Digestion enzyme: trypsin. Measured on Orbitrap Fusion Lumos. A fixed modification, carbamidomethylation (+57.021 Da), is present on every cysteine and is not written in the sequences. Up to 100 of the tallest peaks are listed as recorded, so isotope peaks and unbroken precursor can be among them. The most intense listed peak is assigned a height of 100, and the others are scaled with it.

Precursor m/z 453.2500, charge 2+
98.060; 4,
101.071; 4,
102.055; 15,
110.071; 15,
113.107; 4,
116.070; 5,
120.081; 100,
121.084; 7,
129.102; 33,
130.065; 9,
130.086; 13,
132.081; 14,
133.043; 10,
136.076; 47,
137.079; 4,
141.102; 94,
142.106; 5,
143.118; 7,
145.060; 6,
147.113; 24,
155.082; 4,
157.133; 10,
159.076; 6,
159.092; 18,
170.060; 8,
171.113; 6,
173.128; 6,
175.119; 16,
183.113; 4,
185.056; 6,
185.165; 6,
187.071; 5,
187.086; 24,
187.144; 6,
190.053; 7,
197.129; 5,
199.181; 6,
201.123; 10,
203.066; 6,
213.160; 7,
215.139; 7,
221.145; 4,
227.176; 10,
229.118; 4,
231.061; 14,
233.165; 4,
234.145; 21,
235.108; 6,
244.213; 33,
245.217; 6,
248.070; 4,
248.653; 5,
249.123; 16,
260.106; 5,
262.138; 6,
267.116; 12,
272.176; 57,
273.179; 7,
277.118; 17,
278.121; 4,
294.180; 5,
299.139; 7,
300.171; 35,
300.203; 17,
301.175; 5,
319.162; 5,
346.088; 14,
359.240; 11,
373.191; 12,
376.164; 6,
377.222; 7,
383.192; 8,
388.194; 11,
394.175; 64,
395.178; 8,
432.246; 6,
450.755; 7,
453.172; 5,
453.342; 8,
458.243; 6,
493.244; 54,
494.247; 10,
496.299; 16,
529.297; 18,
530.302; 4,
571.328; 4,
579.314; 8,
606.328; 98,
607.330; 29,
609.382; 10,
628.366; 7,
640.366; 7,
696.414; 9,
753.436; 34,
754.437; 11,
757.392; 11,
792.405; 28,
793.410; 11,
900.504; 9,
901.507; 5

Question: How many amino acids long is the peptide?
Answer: Number of residues: 7.

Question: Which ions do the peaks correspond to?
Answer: 606.328 = y5+; 394.175 = y3+; 272.176 = a2+; 493.244 = y4+; 300.171 = b2+; 129.102 = y1-H2O+; 607.330 = y5+ 13C; 792.405 = y6+; 147.113 = y1+; 234.145 = y2+; 159.092 = immonium W; 130.086 = y1-NH3+; 373.191 = IVC internal; 388.194 = y6-NH3++; 793.410 = y6+ 13C; 133.043 = immonium C(cam); 494.247 = y4+ 13C; 395.178 = y3+ 13C; 273.179 = a2+ 13C; 376.164 = y3-H2O+; 301.175 = b2+ 13C

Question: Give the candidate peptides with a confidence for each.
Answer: LWIVCSK [firm, 99%]

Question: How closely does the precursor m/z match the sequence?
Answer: The deviation from the calculated m/z of 453.2493 is +1.5 ppm.